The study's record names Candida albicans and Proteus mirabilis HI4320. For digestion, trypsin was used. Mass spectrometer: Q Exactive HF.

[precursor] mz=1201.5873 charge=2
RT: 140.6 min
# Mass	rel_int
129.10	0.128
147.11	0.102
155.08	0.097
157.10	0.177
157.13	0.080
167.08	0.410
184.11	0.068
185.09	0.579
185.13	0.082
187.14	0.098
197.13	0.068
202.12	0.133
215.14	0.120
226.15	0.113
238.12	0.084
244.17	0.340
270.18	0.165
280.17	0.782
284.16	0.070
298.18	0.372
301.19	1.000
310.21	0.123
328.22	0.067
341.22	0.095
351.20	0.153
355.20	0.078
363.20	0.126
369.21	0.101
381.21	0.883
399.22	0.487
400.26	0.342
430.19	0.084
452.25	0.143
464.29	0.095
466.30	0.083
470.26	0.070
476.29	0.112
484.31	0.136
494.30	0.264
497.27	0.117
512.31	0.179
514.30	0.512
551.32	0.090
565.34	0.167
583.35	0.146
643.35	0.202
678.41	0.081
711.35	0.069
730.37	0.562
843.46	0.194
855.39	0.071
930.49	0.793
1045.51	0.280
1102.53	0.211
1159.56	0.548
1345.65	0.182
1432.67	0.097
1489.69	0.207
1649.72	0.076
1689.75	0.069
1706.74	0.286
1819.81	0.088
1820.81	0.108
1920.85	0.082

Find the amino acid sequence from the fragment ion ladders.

Precursor record: m/z 1201.5873 | charge 2+ | neutral mass 2401.160 Da.

y series from the C-terminal end, starting value H2O + H+ (19.018):
y1 147.11: +128.09 = K
y2 244.17: +97.06 = P
y3 301.19: +57.02 = G
y4 400.26: +99.07 = V
y5 514.30: +114.04 = N
y6 643.35: +129.05 = E
y7 730.37: +87.02 = S
y8 843.46: +113.09 = L/I
y9 930.49: +87.03 = S
y10 1045.51: +115.02 = tentatively D
y11 1102.53: +57.02 = G
y12 1159.56: +57.03 = G
y13 1345.65: +186.09 = W
y14 1432.67: +87.02 = S
y15 1489.69: +57.02 = G
y16 1649.72: +160.03 = C(+57.02)
y17 1706.74: +57.02 = G
y18 1819.81: +113.07 = L/I
y19 1920.85: +101.04 = T
Going from the last y ion to the whole peptide (MH+): 481.32 = an unread stretch

Stepping through the b ions from the N-terminus, beginning from a proton (1.007):
b2 185.13: +184.12 = a mass that would fit A + L/I
b4 369.21: +184.08 = a mass that would fit P + S
b6 583.35: +214.14 = a mass that would fit L/I + T

The complement of y 1920.85 lies 113.11 from b 369.21: L/I

So far the sequence reads (184.12 Da)(184.08 Da)LTLGC(+57.02)GSWGG(115.02 Da)SLSENVGPK, with masses in place of the unread parts. L = Leu or Ile.

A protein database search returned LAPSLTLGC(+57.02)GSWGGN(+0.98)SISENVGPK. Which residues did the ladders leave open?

The gap of 184.12 is LA, calculated 184.121.
The gap of 184.08 is PS, calculated 184.085.
The gap of 115.02 is N(+0.98), calculated 115.027.
The whole peptide comes to 2401.158 Da, against 2401.160 measured.

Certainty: 99%
Annotated peaks: 129.10 [y1-H2O]; 147.11 [y1]; 155.08 [internal GP]; 157.10 [internal VG]; 157.13 [a2]; 167.08 [internal PS-H2O]; 185.09 [internal PS]; 185.13 [b2]; 187.14 [internal LT-CO]; 197.13 [internal LT-H2O]; 215.14 [internal LT]; 226.15 [y2-H2O]; 244.17 [y2]; 280.17 [internal PSL-H2O]; 284.16 [y3-NH3]; 298.18 [internal PSL]; 301.19 [y3]; 310.21 [internal LTL-H2O]; 328.22 [internal LTL]; 341.22 [a4]; 351.20 [b4-H2O]; 369.21 [b4]; 399.22 [internal PSLT]; 400.26 [y4]; 430.19 [internal SENV]; 464.29 [b5-H2O]; 497.27 [y5-NH3]; 512.31 [internal PSLTL]; 514.30 [y5]; 565.34 [b6-H2O]; 583.35 [b6]; 643.35 [y6]; 678.41 [b7-H2O]; 730.37 [y7]; 843.46 [y8]; 930.49 [y9]; 1045.51 [y10]; 1102.53 [y11]; 1159.56 [y12]; 1345.65 [y13]; 1432.67 [y14]; 1489.69 [y15]; 1649.72 [y16]; 1689.75 [y17-NH3]; 1706.74 [y17]; 1819.81 [y18]; 1820.81 [y18 M+1]; 1920.85 [y19]